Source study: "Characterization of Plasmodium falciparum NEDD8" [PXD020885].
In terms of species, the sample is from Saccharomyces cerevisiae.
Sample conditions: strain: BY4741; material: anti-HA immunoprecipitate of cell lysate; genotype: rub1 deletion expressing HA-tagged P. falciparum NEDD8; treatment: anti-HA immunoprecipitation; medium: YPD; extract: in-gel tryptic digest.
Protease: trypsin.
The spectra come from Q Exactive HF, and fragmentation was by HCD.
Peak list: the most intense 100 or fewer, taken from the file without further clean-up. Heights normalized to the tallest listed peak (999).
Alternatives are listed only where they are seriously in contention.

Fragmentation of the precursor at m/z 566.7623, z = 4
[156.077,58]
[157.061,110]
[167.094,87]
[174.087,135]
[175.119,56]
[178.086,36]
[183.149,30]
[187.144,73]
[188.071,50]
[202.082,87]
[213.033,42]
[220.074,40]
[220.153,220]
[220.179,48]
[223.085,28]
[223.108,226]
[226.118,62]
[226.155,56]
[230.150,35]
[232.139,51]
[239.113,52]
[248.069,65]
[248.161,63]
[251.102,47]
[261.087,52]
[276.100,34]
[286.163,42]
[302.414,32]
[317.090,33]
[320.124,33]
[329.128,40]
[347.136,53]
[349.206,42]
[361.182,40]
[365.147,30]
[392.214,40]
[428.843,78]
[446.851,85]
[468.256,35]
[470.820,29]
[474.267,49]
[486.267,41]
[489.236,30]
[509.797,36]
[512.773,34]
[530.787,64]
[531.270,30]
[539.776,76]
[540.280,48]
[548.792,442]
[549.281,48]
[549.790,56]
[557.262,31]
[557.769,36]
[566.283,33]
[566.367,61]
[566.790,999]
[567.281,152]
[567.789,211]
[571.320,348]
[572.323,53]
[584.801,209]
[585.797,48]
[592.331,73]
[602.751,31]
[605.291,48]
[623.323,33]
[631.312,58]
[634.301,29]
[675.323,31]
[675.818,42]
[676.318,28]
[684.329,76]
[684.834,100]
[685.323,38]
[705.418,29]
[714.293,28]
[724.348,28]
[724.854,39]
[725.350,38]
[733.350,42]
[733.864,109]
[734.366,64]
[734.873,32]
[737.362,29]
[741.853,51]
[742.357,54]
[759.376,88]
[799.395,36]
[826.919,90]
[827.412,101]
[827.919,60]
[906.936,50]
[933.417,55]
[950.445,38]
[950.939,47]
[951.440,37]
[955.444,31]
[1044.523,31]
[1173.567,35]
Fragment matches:
m/z 174.087: a2
m/z 733.864: y12++
m/z 684.834: y11++ M+1
m/z 826.919: y14++
m/z 202.082: b2
m/z 684.329: y11++
m/z 734.366: y12++ M+1
m/z 248.161: y2
m/z 347.136: b3-H2O
m/z 906.936: y15++
m/z 950.939: y16++ M+1
m/z 349.206: y3
m/z 675.818: y11-NH3++
m/z 486.267: y4
m/z 724.854: y12-H2O++
m/z 725.350: y12-H2O++ M+1
m/z 950.445: y16++
m/z 951.440: y16++ M+2
m/z 230.150: y2-H2O
m/z 468.256: y4-H2O
m/z 1173.567: y10
m/z 623.323: y5
m/z 734.873: y12++ M+2
m/z 675.323: y11-H2O++
m/z 1044.523: y9
m/z 365.147: b3
m/z 737.362: y6
m/z 676.318: y11-NH3++ M+1
Peptide call: NSYSC(cam)SVVH(cam)EGLHNHHTTK
Estimated confidence: 85%
Lower-ranked matches: another sequence or form, probability 15%
Modified residues: carbamidomethylation on C5 and carbamidomethylation on H9; Chemical formula: C94H142N32O32S; Mass error: +0.5 ppm; Matched intensity: 20%; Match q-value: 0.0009; Residues the ladder does not order: N1-S2, S6-V7, G11-H13, T18-K19